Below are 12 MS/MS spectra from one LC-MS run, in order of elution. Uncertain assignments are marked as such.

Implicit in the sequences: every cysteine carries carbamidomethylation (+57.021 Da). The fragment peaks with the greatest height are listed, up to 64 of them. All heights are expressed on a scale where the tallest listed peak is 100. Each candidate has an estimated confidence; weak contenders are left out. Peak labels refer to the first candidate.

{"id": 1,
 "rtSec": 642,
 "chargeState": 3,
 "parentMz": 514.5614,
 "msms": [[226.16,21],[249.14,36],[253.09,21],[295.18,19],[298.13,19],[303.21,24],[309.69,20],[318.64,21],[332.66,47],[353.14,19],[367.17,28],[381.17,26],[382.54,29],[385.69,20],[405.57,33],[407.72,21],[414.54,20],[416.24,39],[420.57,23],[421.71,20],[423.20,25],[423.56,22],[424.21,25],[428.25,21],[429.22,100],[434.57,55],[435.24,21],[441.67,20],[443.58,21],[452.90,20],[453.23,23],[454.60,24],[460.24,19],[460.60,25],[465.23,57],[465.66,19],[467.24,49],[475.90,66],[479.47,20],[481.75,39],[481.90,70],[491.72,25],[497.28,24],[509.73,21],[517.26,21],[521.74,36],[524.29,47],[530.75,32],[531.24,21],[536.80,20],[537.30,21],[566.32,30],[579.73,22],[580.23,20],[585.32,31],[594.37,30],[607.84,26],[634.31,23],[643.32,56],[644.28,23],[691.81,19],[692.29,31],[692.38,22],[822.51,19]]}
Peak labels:
m/z 318.64: b5++
m/z 367.17: b6++
m/z 441.67: b7-H2O++
m/z 481.90: precursor-H3PO4+++
Candidate: KRSPS(ph)PS(ph)PTPEAK (very low) or KRSPSPS(ph)PT(ph)PEAK (very low) or KRS(ph)PSPS(ph)PTPEAK (very low) or KRSPS(ph)PSPT(ph)PEAK (very low)

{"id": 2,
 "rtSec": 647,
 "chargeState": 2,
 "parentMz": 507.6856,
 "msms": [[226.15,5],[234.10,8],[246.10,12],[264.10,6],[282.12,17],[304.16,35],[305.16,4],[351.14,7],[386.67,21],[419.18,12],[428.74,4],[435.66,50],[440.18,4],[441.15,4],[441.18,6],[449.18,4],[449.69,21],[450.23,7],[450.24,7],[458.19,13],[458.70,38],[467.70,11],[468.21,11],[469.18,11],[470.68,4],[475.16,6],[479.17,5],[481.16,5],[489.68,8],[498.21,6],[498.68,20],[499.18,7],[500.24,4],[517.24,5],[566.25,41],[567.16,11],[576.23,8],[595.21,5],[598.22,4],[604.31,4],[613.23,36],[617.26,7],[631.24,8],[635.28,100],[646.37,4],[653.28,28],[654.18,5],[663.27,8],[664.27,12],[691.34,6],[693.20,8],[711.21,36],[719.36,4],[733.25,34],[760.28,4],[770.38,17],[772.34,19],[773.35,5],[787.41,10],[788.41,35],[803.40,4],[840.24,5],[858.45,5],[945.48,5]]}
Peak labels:
m/z 304.16: y2
m/z 419.18: y3
m/z 566.25: y4
m/z 733.25: y5
m/z 435.66: y6++
m/z 479.17: y7++
m/z 282.12: b3
m/z 711.21: b6
m/z 840.24: b7
m/z 635.28: y5-H3PO4
m/z 772.34: y6-H3PO4
m/z 386.67: y6-H3PO4++
m/z 264.10: b3-H2O
m/z 351.14: b4-H3PO4
m/z 498.21: b5-H3PO4
m/z 613.23: b6-H3PO4
m/z 693.20: b6-H2O
m/z 458.70: precursor-H3PO4++
m/z 498.68: precursor-H2O++
m/z 499.18: precursor-NH3++
Candidate: GSHS(ph)FDER (very high)
Backbone bonds with an ion: 7 of 7

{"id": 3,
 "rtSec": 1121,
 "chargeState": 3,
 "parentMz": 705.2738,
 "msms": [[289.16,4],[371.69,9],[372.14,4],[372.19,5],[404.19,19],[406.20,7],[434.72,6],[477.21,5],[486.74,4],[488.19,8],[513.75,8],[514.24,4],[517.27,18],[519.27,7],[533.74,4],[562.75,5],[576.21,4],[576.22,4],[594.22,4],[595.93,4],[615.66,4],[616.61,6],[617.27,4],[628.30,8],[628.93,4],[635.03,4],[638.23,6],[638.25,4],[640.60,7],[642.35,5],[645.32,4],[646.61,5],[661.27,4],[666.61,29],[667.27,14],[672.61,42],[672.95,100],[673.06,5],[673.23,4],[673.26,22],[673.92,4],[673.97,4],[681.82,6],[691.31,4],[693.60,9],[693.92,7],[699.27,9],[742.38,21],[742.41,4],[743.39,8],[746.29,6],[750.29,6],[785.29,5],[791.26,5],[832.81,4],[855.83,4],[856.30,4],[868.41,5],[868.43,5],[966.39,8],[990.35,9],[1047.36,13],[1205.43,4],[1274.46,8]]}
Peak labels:
m/z 404.19: y3
m/z 517.27: y4
m/z 562.75: y9++
m/z 990.35: b7
m/z 855.83: b13++
m/z 628.30: y5-H2O
m/z 750.29: b12-H3PO4++
m/z 672.61: precursor-H3PO4+++
m/z 699.27: precursor-H2O+++
m/z 672.95: precursor-H3PO4+++ 13C
Candidate: ET(ph)RAS(ph)ERAEMM(ox)ELNDR (very low) or ET(ph)RAS(ph)ERAEM(ox)MELNDR (very low)

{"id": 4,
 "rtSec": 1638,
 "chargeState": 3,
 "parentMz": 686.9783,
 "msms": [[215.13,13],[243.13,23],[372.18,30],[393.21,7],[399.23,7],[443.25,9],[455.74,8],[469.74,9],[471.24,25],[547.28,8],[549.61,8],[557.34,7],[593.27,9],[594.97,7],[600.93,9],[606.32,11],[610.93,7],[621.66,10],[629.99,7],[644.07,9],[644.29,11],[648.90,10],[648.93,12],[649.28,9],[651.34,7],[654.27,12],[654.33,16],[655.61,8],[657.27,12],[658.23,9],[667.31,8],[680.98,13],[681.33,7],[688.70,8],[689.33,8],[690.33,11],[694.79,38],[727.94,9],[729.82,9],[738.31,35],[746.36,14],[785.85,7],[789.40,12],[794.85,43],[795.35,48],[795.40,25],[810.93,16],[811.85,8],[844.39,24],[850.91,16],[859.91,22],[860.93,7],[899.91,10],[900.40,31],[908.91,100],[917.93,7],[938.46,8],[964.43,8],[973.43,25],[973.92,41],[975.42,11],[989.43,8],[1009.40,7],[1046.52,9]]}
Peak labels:
m/z 938.46: y8
m/z 469.74: y8++
m/z 694.79: y12++
m/z 738.31: y13++
m/z 794.85: y14++
m/z 844.39: y15++
m/z 908.91: y16++
m/z 973.43: y17++
m/z 243.13: b2
m/z 372.18: b3
m/z 471.24: b4
m/z 689.33: y13-H3PO4++
m/z 785.85: y14-H2O++
m/z 795.40: y15-H3PO4++
m/z 859.91: y16-H3PO4++
m/z 899.91: y16-H2O++
m/z 900.40: y16-NH3++
m/z 964.43: y17-H2O++
m/z 443.25: a4
m/z 654.33: precursor-H3PO4+++
m/z 680.98: precursor-H2O+++
m/z 795.35: y14++ 13C
Candidate: IEEVLSPEGS(ph)PSKS(ph)PSKK (low) or IEEVLSPEGS(ph)PS(ph)KSPSKK (very low) or IEEVLSPEGS(ph)PSKSPS(ph)KK (very low)

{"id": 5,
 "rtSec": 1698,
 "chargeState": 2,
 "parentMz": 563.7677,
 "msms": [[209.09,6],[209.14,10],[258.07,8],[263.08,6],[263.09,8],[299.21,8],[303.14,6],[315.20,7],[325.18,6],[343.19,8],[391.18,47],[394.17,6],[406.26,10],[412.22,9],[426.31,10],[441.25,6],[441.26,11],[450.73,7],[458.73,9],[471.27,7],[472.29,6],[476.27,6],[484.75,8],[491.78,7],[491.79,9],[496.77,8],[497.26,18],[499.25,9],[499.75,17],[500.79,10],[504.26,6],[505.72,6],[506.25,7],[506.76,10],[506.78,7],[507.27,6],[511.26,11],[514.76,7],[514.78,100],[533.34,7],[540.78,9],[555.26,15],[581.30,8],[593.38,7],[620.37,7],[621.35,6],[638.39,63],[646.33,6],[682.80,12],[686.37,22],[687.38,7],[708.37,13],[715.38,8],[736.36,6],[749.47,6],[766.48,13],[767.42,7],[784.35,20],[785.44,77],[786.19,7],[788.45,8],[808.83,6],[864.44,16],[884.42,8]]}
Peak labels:
m/z 263.09: y2
m/z 391.18: y3
m/z 504.26: y4
m/z 784.35: y6
m/z 506.25: y8++
m/z 343.19: b3
m/z 736.36: b6
m/z 864.44: b7
m/z 686.37: y6-H3PO4
m/z 785.44: y7-H3PO4
m/z 497.26: y8-H2O++
m/z 325.18: b3-H2O
m/z 412.22: b4-H3PO4
m/z 303.14: b5-H2O++
m/z 638.39: b6-H3PO4
m/z 766.48: b7-H3PO4
m/z 441.26: b8-H3PO4++
m/z 315.20: a3
m/z 708.37: a6
m/z 514.78: precursor-H3PO4++
m/z 555.26: precursor-NH3++
m/z 394.17: internal-S(ph)LI
Candidate: DKVS(ph)LIKDE (very high)
Backbone bonds with an ion: 5 of 8; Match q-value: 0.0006

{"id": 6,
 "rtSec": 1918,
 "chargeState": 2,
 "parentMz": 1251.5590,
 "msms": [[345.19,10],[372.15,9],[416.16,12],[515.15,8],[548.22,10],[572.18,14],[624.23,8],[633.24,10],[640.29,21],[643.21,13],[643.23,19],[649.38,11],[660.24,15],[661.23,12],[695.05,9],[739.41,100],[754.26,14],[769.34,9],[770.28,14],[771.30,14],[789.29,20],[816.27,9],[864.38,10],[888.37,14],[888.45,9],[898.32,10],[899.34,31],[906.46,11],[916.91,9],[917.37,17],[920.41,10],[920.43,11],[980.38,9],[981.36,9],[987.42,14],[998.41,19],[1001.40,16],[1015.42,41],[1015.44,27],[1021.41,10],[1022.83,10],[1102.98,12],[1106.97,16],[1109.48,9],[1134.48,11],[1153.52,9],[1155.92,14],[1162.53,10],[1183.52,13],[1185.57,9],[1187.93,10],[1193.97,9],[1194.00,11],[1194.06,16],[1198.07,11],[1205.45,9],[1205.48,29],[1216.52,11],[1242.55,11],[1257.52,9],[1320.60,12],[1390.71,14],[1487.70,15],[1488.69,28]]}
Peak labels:
m/z 739.41: y7
m/z 920.43: y8
m/z 1487.70: y15
m/z 372.15: b3
m/z 660.24: b6
m/z 1015.42: b9
m/z 1183.52: b11
m/z 515.15: b4-NH3
m/z 572.18: b5-NH3
m/z 643.21: b6-NH3
m/z 770.28: b7-H2O
m/z 899.34: b8-NH3
m/z 998.41: b9-NH3
m/z 1242.55: precursor-H2O++
Candidate: QENCGAQQVPAGPGTST(ph)PPSSPVR (moderate) or QENCGAQQVPAGPGTS(ph)TPPSSPVR (very low)

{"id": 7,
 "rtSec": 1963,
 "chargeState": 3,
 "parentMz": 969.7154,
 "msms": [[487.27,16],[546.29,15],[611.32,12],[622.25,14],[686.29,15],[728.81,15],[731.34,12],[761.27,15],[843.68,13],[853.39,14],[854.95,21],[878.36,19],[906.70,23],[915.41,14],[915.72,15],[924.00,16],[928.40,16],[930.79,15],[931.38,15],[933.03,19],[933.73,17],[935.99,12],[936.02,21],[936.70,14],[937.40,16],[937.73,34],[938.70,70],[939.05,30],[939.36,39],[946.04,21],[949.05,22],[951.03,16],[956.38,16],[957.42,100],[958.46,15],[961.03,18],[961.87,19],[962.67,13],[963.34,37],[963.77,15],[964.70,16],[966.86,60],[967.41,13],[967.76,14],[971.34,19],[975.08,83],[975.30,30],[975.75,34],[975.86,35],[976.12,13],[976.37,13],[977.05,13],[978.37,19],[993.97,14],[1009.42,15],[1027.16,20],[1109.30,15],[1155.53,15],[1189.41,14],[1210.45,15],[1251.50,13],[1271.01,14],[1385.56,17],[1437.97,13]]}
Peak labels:
m/z 731.34: y6
m/z 957.42: y8
m/z 946.04: y24+++
m/z 915.41: b9
m/z 975.86: b17++
m/z 1155.53: b11-NH3
m/z 966.86: b17-H2O++
Candidate: ANTPDSDITEKTEDS(ph)S(ph)VPETPDNER (very low) or ANT(ph)PDSDITEKTEDS(ph)SVPETPDNER (very low) or ANT(ph)PDSDITEKTEDSS(ph)VPETPDNER (very low) or ANTPDSDITEKT(ph)EDS(ph)SVPETPDNER (very low)

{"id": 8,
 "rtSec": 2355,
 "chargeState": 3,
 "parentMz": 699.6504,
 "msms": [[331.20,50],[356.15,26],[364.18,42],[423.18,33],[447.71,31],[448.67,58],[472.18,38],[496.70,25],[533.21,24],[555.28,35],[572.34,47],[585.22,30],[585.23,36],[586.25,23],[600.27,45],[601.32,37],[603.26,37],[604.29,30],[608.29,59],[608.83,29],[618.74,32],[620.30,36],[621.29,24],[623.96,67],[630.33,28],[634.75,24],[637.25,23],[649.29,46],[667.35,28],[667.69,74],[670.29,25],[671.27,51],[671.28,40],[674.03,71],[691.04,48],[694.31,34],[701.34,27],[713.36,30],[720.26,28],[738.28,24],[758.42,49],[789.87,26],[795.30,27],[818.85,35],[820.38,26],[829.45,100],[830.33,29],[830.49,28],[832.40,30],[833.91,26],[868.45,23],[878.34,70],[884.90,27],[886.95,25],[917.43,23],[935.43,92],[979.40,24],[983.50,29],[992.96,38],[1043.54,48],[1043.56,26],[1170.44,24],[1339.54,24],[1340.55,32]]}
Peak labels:
m/z 331.20: y3
m/z 572.34: y5
m/z 758.42: y6
m/z 829.45: y7
m/z 1043.56: y9
m/z 601.32: y11++
m/z 738.28: b6
m/z 795.30: b7
m/z 448.67: b8++
m/z 585.23: b11++
m/z 634.75: b12++
m/z 1339.54: b13
m/z 670.29: b13++
m/z 720.26: b6-H2O
m/z 878.34: b8-H2O
m/z 979.40: b9-H2O
m/z 621.29: b13-H3PO4++
m/z 818.85: b15-NH3++
m/z 1340.55: b13 13C
Candidate: RSS(ph)PETGTTGDVAWQISPK (moderate) or RS(ph)SPETGTTGDVAWQISPK (very low)

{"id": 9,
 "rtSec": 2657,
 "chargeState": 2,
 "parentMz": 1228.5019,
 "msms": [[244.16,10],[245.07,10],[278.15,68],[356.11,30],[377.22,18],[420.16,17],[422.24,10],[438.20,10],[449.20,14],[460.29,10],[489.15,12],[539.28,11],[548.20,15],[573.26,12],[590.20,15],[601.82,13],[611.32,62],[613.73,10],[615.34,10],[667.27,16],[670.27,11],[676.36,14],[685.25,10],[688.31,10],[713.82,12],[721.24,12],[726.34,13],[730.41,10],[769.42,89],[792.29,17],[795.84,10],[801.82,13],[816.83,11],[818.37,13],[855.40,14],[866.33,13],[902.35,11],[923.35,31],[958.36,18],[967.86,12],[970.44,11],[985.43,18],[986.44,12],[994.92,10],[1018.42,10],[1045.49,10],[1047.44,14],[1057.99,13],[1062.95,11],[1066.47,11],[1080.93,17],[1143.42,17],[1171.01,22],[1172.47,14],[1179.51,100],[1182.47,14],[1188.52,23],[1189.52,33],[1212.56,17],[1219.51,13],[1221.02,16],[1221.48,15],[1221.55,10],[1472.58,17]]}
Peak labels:
m/z 278.15: y2
m/z 377.22: y3
m/z 611.32: y5
m/z 726.34: y6
m/z 855.40: y7
m/z 1212.56: y10
m/z 1143.42: b10
m/z 1472.58: b13
m/z 923.35: b16++
m/z 970.44: y17-NH3++
m/z 613.73: b11-H2O++
m/z 670.27: b12-H2O++
m/z 792.29: b14-H2O++
m/z 816.83: b15-H3PO4++
m/z 958.36: b17-NH3++
m/z 1080.93: b19-H2O++
m/z 1179.51: precursor-H3PO4++
m/z 1219.51: precursor-H2O++
m/z 489.15: internal-DEED
Candidate: S(ph)NMSVARSDDTLDEEDSFVMK (low) or SNMSVARS(ph)DDTLDEEDSFVMK (very low) or SNMS(ph)VARSDDTLDEEDSFVMK (very low)

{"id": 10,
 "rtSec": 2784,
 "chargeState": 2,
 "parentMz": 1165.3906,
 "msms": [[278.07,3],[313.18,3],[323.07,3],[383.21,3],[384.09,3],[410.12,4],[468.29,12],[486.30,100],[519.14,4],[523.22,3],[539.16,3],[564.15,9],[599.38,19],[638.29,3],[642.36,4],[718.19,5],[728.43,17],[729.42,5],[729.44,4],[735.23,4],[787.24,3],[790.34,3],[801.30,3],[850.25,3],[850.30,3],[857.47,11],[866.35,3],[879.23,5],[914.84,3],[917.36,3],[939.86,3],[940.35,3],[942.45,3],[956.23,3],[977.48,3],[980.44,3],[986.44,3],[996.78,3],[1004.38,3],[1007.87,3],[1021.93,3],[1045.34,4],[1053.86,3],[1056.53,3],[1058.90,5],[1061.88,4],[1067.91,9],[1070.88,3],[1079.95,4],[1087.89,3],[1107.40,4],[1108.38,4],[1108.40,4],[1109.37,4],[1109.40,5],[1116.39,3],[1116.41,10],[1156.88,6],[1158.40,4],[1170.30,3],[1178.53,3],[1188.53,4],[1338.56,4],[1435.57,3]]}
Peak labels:
m/z 486.30: y4
m/z 599.38: y5
m/z 728.43: y6
m/z 857.47: y7
m/z 1435.57: y11
m/z 564.15: b4
m/z 735.23: b6
m/z 468.29: y4-H2O
m/z 914.84: y15-H3PO4++
m/z 718.19: b6-NH3
m/z 1116.41: precursor-H3PO4++
m/z 1156.88: precursor-NH3++
Candidate: QDCCGNCS(ph)DS(ph)EEELPTRL (high)
Backbone bonds with an ion: 7 of 17; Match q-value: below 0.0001

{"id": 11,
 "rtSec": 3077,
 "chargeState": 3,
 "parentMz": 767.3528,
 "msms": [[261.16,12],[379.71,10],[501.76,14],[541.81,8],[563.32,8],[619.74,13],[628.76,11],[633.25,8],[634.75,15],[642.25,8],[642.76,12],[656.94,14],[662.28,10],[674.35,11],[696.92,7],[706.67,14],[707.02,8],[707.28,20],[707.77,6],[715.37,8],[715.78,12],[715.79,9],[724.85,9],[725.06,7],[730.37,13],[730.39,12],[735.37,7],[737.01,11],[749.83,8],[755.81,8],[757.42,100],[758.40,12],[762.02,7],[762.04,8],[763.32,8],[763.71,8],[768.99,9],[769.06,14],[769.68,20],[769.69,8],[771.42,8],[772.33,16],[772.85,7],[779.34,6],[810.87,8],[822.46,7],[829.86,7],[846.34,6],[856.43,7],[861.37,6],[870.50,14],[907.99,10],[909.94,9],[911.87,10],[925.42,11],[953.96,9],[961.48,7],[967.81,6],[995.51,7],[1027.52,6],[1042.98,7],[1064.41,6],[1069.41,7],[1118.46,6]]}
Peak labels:
m/z 563.32: y5
m/z 757.42: y7
m/z 870.50: y8
m/z 730.39: y13++
m/z 1042.98: y18++
m/z 642.25: b11++
m/z 715.79: b12++
m/z 772.33: b13++
m/z 1064.41: b9-H2O
m/z 633.25: b11-H2O++
m/z 707.28: b12-NH3++
m/z 763.32: b13-H2O++
Candidate: SQSFSHS(ph)IQNSFLPPSSITR (very low) or SQSFS(ph)HSIQNSFLPPSSITR (very low) or SQS(ph)FSHSIQNSFLPPSSITR (very low) or S(ph)QSFSHSIQNSFLPPSSITR (very low)

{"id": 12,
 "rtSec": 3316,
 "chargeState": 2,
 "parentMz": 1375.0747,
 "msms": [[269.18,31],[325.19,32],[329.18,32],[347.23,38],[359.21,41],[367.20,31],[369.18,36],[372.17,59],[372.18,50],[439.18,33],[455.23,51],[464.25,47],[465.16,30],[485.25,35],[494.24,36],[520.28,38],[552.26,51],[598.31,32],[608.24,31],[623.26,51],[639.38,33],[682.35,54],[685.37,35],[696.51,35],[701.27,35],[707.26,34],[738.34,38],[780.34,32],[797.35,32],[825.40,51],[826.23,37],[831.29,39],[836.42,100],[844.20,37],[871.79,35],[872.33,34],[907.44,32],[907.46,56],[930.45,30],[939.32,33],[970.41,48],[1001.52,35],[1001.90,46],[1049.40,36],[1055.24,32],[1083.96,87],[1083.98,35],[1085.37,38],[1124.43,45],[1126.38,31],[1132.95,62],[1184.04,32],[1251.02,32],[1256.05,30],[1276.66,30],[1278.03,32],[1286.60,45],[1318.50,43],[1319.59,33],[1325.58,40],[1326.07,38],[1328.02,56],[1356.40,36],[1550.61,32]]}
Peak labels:
m/z 520.28: y4
m/z 1132.95: y20++
m/z 372.17: b3
m/z 825.40: b7
m/z 1083.96: y20-H3PO4++
m/z 1124.43: y20-NH3++
m/z 1326.07: precursor-H3PO4++
Candidate: ELELPENIADSSCTGSTEES(ph)EMLK (low)

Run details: The sample under study is from Homo sapiens. The digesting enzyme was trypsin. MS/MS acquired on autoflex.